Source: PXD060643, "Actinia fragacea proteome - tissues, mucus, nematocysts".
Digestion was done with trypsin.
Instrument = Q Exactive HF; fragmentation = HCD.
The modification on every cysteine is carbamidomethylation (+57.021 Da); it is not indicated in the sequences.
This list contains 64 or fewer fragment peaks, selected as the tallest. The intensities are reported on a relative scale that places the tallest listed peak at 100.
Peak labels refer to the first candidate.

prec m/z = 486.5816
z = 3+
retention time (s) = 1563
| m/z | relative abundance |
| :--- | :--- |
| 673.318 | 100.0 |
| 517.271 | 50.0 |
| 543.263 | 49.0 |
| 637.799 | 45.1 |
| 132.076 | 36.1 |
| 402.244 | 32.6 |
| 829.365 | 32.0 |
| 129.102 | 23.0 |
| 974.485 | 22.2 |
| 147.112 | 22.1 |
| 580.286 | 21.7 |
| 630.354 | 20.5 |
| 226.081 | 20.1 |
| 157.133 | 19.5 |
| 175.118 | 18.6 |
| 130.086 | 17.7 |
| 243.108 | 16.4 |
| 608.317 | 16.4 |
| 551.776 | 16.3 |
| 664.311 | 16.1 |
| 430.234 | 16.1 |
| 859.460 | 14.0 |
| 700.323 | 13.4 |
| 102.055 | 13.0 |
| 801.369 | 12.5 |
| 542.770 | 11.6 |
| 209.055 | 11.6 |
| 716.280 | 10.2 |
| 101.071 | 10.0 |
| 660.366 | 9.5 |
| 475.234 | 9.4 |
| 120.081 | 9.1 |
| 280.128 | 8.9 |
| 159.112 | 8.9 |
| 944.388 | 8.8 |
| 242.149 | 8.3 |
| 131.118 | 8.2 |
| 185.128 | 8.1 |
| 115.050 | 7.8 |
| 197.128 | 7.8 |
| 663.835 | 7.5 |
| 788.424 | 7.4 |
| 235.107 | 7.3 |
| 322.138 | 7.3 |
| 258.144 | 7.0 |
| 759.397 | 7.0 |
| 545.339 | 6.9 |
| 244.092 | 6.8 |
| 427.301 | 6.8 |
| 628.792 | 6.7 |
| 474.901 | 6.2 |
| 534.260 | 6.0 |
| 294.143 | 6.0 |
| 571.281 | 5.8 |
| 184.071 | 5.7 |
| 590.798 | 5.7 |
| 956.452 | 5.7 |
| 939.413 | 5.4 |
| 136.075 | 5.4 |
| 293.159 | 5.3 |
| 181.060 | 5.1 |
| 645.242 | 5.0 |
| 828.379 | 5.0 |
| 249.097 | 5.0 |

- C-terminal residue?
  Lysine, symbol K.

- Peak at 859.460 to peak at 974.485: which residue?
  The gap equals 115.025 and corresponds to aspartate (D), which has a residue mass of 115.027.

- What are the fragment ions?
  147.112: y1 +K | 545.339: y4 +RLE | 660.366: y5 +D | 788.424: y6 +Q | 859.460: y7 +A | 430.234: y7++ | 974.485: y8 +D | 551.776: y9++ +Q | 608.317: y10++ +L | 243.108: b2 +NQ | 129.102: y1-H2O | 130.086: y1-NH3 | 258.144: y2-H2O | 542.770: y9-H2O++ | 543.263: y9-NH3++ | 663.835: y11-NH3++ | 226.081: b2-NH3 | 101.071: imm Q | 102.055: imm E

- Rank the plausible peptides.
  * NQLQDAQDRLEK | confident

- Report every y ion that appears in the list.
  y1, y4, y5, y6, y7, y8, y9 and y10.

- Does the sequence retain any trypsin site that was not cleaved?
  1 missed, following R9.

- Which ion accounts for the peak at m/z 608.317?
  The ion y10++ accounts for m/z 608.317: the last 10 residues (LQDAQDRLEK), charge 2+.